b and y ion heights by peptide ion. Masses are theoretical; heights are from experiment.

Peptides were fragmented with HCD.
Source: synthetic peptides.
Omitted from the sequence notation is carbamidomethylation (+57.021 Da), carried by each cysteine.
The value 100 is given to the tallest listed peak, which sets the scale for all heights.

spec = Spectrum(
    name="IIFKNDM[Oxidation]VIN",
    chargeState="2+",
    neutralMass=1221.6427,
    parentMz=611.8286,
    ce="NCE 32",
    mass_to_charge=np.array([133.061,227.175,246.145,439.726,849.413,878.444,977.512,996.482]),
    intensity=np.array([23,100,53,21,28,58,28,67]),
    ann=["y1","b2","y2","b7(2+)","y7","b7","b8","y8"]
)

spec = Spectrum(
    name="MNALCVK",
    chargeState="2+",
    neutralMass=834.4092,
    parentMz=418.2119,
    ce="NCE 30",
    mass_to_charge=np.array([147.113,246.091,246.181,317.128,406.212,519.296,590.333,704.376]),
    intensity=np.array([17,33,19,10,68,41,84,100]),
    ann=["y1","b2","y2","b3","y3","y4","y5","y6"]
)

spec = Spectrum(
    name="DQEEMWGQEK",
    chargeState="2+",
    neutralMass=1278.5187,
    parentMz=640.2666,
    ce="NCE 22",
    mass_to_charge=np.array([147.113,244.093,276.155,373.135,404.214,461.235,502.178,518.724,582.753,633.218,647.315,778.355,819.298,876.319,907.398,1004.378,1036.440,1133.420]),
    intensity=np.array([8,88,13,33,7,67,31,3,5,21,58,47,16,4,54,4,100,4]),
    ann=["y1","b2","y2","b3","y3","y4","b4","y8(2+)","y9(2+)","b5","y5","y6","b6","b7","y7","b8","y8","b9"]
)

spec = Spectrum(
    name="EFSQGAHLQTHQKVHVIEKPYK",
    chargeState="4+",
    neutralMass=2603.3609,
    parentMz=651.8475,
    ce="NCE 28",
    mass_to_charge=np.array([147.113,277.118,389.229,407.229,438.763,502.624,507.293,535.324,616.688,662.374,664.366,684.904,686.053,705.060,747.747,753.433,776.757,803.957,820.092,825.780,867.986,876.519,924.528,1013.578,1057.087,1099.577]),
    intensity=np.array([7,9,2,11,7,4,4,4,4,20,4,4,7,72,13,4,100,7,7,9,4,4,4,7,4,4]),
    ann=["y1","b2","y6(2+)","y3","y7(2+)","y12(3+)","y8(2+)","y4","y15(3+)","y16(3+)","y5","y11(2+)","y17(3+)","y18(3+)","y19(3+)","y12(2+)","y20(3+)","y13(2+)","b21(3+)","y21(3+)","y14(2+)","y7","y15(2+)","y8","y18(2+)","b19(2+)"]
)

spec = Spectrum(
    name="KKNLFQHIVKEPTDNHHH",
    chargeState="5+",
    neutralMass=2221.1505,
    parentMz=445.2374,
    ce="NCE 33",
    mass_to_charge=np.array([129.102,156.077,215.601,257.197,272.622,286.460,293.136,316.200,330.136,380.660,429.186,430.195,448.759,488.289,488.576,505.301,544.237,554.835,557.755,659.264,663.831,760.312,857.365,896.510]),
    intensity=np.array([86,100,8,3,12,16,14,2,5,16,38,9,20,2,5,9,5,3,5,6,2,6,8,2]),
    ann=["b2(2+)","y1","y3(2+)","b2","y4(2+)","y7(3+)","y2","b5(2+)","y5(2+)","y6(2+)","y7(2+)","y3","b7(2+)","b12(3+)","y12(3+)","b8(2+)","y4","b9(2+)","y9(2+)","y5","y11(2+)","y6","y7","b7"]
)